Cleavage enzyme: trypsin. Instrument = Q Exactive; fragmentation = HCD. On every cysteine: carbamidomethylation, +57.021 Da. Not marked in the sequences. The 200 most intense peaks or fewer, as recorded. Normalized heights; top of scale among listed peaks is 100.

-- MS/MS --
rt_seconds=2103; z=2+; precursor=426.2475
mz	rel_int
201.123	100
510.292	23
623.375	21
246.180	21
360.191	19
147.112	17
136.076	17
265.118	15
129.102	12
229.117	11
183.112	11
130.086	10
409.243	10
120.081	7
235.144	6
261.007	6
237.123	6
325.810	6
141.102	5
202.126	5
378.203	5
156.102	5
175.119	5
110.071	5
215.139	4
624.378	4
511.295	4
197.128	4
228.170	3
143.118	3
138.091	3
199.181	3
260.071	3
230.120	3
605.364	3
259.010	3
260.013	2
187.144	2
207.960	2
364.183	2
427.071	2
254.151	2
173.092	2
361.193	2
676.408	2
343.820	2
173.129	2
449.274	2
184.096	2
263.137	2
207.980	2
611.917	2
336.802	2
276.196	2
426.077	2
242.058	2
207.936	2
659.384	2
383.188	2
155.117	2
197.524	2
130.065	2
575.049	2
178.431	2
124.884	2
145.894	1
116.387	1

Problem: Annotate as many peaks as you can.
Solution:
y1-H2O	129.102
y1-NH3	130.086
Y immonium	136.076
y1	147.112
int IT-CO	187.144
int IT-H2O	197.128
a2	201.123
a2 isotope	202.126
int IT	215.139
y2-H2O	228.170
b2	229.117
b2 isotope	230.120
int YV-CO	235.144
int TY-CO	237.123
y2	246.180
int YV	263.137
int TY	265.118
int ITY-H2O	360.191
int ITY-H2O isotope	361.193
int TYV	364.183
int ITY	378.203
y3	409.243
y4	510.292
y4 isotope	511.295
y5-H2O	605.364
y5	623.375
y5 isotope	624.378

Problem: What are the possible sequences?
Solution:
1. DLITYVK, probability 98%

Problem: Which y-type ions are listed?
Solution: y1, y2, y3, y4 and y5.

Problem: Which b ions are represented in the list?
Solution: b2.

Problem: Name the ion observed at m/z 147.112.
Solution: The ion at m/z 147.112 is y1, corresponding to the last residue (K), charge 1+.